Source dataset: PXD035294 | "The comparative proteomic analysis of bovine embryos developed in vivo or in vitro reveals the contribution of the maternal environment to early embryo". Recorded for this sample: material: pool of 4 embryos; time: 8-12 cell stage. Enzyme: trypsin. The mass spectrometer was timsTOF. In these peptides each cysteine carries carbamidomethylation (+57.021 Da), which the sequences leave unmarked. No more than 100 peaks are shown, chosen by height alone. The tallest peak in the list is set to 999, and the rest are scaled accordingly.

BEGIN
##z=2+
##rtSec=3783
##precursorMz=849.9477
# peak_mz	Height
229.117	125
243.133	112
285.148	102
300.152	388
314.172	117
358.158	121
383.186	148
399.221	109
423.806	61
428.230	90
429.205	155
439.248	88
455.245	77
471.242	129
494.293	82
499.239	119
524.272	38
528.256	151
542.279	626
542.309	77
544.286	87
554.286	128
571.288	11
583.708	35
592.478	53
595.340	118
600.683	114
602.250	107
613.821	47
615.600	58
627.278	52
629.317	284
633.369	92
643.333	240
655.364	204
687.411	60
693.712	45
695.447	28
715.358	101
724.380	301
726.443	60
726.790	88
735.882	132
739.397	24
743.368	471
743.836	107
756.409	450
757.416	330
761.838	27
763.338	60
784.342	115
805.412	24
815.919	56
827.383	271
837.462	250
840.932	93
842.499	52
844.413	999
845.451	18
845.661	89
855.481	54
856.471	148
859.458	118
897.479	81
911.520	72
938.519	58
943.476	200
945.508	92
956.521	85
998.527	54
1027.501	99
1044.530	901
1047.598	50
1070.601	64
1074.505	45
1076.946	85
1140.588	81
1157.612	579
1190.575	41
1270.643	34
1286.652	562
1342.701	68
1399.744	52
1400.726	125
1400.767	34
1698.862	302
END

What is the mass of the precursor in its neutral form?
1697.881 Da. Working: subtract the proton mass 1.00728 from the m/z, then multiply by 2.

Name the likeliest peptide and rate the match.
DIALEITVTNSPSNPK, firm, 99%

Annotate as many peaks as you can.
229.117 -> b2; 243.133 -> int. LE; 300.152 -> b3; 314.172 -> int. ALE; 524.272 -> b5-H2O; 542.279 -> b5; 629.317 -> y6; 655.364 -> b6; 735.882 -> y14++; 743.368 -> y7; 756.409 -> b7; 757.416 -> b7 iso1; 827.383 -> y8-NH3; 837.462 -> b8-H2O; 840.932 -> parent-H2O++; 844.413 -> y8; 855.481 -> b8; 938.519 -> b9-H2O; 943.476 -> y9; 956.521 -> b9; 1027.501 -> y10-NH3; 1044.530 -> y10; 1140.588 -> b11-NH3; 1157.612 -> b11; 1286.652 -> y12; 1399.744 -> y13

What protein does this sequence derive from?
Integrin alpha-6 (ITGA6, E1BFQ6), residues 710 to 725.